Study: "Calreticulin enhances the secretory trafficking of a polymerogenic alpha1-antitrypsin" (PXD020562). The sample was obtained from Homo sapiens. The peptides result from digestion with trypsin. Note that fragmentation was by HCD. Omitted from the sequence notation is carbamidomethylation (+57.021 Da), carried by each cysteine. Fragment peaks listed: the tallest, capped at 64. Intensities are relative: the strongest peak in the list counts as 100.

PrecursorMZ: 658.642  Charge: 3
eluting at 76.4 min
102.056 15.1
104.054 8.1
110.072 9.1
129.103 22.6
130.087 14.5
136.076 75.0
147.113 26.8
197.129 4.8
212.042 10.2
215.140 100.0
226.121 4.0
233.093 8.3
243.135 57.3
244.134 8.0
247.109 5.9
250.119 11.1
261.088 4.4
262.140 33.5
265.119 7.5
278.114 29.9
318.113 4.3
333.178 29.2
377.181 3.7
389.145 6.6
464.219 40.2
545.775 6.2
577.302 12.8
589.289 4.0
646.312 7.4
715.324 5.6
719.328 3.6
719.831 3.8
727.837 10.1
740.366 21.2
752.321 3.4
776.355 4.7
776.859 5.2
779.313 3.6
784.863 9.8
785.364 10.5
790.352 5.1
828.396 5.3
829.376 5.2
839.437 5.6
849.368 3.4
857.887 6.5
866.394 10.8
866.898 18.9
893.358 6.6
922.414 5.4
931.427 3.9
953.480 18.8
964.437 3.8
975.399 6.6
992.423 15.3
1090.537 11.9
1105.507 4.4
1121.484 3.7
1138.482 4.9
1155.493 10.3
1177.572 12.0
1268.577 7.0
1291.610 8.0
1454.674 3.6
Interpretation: LEYNYNSHNVYIMADK (0.99)
PTMs: none
Calculated mass: 1972.8989 Da
Explained intensity: 81%
Cleavages seen: 14 of 15
Protein: Green fluorescent protein (GFP, P42212)
Residues: 141-156
Protein's organism: Aequorea victoria
Observed mass: 1972.904 Da
Stretches of unproven order: L1-E2
Peak labels: imm. E at 102.056; imm. M at 104.054; imm. H at 110.072; y1-18 at 129.103; y1-17 at 130.087; imm. Y at 136.076; y1 at 147.113; a2 at 215.140; b2 at 243.135; internal YN-28 at 250.119; y2 at 262.140; internal YN at 278.114; internal MAD at 318.113; y3 at 333.178; internal NVY at 377.181; y4 at 464.219; y9^2+ at 545.775; y5 at 577.302; y10^2+ at 589.289; y11^2+ at 646.312; y12-17^2+ at 719.328; y12-17^2+ isotope at 719.831; y12^2+ at 727.837; y6 at 740.366; y13-17^2+ at 776.355; y13-17^2+ isotope at 776.859; y13^2+ at 784.863; y13^2+ isotope at 785.364; y7 at 839.437; y14-17^2+ at 857.887; y14^2+ at 866.394; y14^2+ isotope at 866.898; y8 at 953.480; y9 at 1090.537; y10 at 1177.572; y11 at 1291.610; y12 at 1454.674